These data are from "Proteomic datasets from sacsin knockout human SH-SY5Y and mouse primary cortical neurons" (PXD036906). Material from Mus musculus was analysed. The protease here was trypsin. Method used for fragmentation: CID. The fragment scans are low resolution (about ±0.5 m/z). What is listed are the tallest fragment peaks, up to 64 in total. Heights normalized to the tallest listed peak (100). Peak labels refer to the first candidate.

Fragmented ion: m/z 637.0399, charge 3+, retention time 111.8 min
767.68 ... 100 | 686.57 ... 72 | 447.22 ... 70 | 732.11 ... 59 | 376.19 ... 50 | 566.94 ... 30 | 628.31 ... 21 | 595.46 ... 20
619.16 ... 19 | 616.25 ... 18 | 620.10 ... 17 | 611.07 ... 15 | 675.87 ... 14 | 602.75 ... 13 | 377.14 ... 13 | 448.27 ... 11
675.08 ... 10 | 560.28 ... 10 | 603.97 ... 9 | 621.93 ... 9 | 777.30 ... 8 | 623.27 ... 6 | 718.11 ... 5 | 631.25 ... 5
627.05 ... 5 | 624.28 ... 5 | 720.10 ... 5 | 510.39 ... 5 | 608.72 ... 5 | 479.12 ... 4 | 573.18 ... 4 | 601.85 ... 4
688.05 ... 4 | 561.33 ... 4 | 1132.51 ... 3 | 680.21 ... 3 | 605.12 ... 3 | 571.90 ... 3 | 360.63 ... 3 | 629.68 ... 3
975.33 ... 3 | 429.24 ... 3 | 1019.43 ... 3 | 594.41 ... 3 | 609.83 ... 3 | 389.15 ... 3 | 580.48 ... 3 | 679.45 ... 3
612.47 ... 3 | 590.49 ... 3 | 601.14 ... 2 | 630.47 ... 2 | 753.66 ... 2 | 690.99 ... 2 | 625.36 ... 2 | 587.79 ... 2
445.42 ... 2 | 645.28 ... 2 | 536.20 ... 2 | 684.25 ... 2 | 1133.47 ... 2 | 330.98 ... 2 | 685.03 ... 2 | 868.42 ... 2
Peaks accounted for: 767.68: b(12)^2, 447.22: y(2), 732.11: b(11)^2, 376.19: y(1), 566.94: b(8)^2, 595.46: b(9)^2, 377.14: y(1) 13C, 448.27: y(2) 13C, 675.08: b(10)^2, 560.28: y(3), 777.30: y(5), 561.33: y(3) 13C, 1132.51: b(8), 429.24: y(2)-H2O, 1019.43: b(7), 1133.47: b(8) 13C
ID: (+229.16)-LGILDMFLGC(+57.02)IAK(+229.16)
Estimated probability: 0.99
Modifications: a TMT 6/10/11-plex tag on the N-terminus, carbamidomethylation on C10 and a TMT 6/10/11-plex tag on K13; Chemical formula: C82[13C]8H151N17[15N]2O21S2; Theoretical neutral mass: 1908.0982 Da; Matched intensity: 54%